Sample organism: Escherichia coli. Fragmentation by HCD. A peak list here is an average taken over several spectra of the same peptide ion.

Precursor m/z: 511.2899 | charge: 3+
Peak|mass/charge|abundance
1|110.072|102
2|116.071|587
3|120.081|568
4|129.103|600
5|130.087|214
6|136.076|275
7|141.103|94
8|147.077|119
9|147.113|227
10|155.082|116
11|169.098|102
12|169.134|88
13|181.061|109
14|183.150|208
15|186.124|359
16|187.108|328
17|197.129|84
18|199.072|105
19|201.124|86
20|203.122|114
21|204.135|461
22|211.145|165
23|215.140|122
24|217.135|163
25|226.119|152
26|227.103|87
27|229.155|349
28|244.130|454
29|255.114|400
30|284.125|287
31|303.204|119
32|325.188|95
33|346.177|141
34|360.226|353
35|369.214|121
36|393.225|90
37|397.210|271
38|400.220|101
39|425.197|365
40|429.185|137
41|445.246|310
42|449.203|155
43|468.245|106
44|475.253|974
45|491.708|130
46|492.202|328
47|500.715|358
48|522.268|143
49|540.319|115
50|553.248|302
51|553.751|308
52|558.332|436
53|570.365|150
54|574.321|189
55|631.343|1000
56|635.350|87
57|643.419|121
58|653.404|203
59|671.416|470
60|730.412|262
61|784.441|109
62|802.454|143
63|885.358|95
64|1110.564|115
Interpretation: TPFVILMVGVN(deam)GVGK
Confidence in the match: 99%
Other candidates: n/a
Chemical formula: C71H118N16O19S | Theoretical neutral mass: 1530.8480 Da | Matched intensity: 51% | Residues whose order the peaks leave open: T1-F3
Marked peaks: y7 at 631.343 | y5 at 475.253 | y1-18 at 129.103 | immonium F at 120.081 | b6 at 671.416 | y2 at 204.135 | b5 at 558.332 | y2-18 at 186.124 | y4 at 360.226 | y2-17 at 187.108 | b4 at 445.246 | y8 at 730.412 | y1 at 147.113 | y1-17 at 130.087 | b6-18 at 653.404 | y6 at 574.321 | int(PFVIL) at 570.365 | b7 at 802.454 | b3 at 346.177 | a6 at 643.419 | y3 at 303.204 | b5-18 at 540.319 | b7-18 at 784.441